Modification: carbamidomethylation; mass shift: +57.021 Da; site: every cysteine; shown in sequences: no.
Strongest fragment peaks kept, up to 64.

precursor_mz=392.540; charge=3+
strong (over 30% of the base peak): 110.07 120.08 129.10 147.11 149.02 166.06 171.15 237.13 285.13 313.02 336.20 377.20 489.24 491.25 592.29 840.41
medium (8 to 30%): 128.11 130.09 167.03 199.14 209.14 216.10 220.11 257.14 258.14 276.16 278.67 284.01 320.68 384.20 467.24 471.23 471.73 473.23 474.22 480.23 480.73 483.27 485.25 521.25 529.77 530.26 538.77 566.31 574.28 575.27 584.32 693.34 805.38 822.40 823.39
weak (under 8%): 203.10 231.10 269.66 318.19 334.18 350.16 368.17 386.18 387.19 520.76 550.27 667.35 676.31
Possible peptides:
1. VVHFTTNTEK [0.99]
Modifications: none
Monoisotopic mass: 1174.5982 Da
Source protein: Centrosomal protein kizuna (KIZ, Q2M2Z5)
Neutral mass: 1174.598 Da
Residues the ladder does not order: none
Identified fragments: 110.07 is imm. H; 120.08 is imm. F; 129.10 is y1-H2O; 130.09 is y1-NH3; 147.11 is y1; 171.15 is a2; 199.14 is b2; 203.10 is internal TT; 209.14 is internal VH-CO; 216.10 is internal TN; 231.10 is internal TE; 237.13 is internal VH; 257.14 is internal HF-CO; 258.14 is y2-H2O; 276.16 is y2; 285.13 is internal HF; 318.19 is b3-H2O; 334.18 is b6-H2O^2; 336.20 is b3; 368.17 is internal HFT-H2O; 377.20 is y3; 384.20 is internal VHF; 386.18 is internal HFT; 473.23 is y4-H2O; 474.22 is y4-NH3; 480.23 is y8-H2O^2; 480.73 is y8-NH3^2; 483.27 is b4; 485.25 is internal VHFT; 489.24 is y8^2; 491.25 is y4; 529.77 is y9-H2O^2; 530.26 is y9-NH3^2; 538.77 is y9^2; 566.31 is b5-H2O; 574.28 is y5-H2O; 575.27 is y5-NH3; 584.32 is b5; 592.29 is y5; 667.35 is b6-H2O; 676.31 is y6-NH3; 693.34 is y6; 822.40 is y7-H2O; 823.39 is y7-NH3; 840.41 is y7

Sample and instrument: Source organism: Homo sapiens. Frag. method: HCD.